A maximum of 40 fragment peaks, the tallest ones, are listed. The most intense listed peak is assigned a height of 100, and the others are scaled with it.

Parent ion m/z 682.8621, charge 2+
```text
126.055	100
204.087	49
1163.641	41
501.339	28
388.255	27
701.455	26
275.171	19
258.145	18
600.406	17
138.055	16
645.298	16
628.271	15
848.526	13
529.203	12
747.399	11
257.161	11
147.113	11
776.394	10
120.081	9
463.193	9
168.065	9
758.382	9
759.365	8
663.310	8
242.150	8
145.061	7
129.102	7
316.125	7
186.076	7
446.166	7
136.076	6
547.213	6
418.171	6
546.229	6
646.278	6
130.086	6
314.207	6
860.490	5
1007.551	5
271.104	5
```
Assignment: GQTAFITGGGTGLGK, probability 0.90
Mods: none
Elemental formula: C59H97N17O20
Mass error: +0.1 ppm
Matched intensity: 14%
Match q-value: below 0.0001
Source protein: 2,4-dienoyl-CoA reductase, mitochondrial (DPMN_170479, A0A9D4DZC3)
Observed mass: 1363.710 Da
Order taken from the database: G1-A4, T7-G8, G9-G14
Fragment annotation: 120.081 (immonium F) | 129.102 (y1-H2O) | 130.086 (y1-NH3) | 147.113 (y1) | 747.399 (y9) | 758.382 (b8-H2O) | 759.365 (b8-NH3) | 776.394 (b8) | 860.490 (y10) | 1007.551 (y11)

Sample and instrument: The biological source of the sample is Dreissena rostriformis bugensis. Conditions of this sample: material: digestive gland. Proteins were digested with trypsin. Measurements were performed with Q Exactive HF-X as the instrument.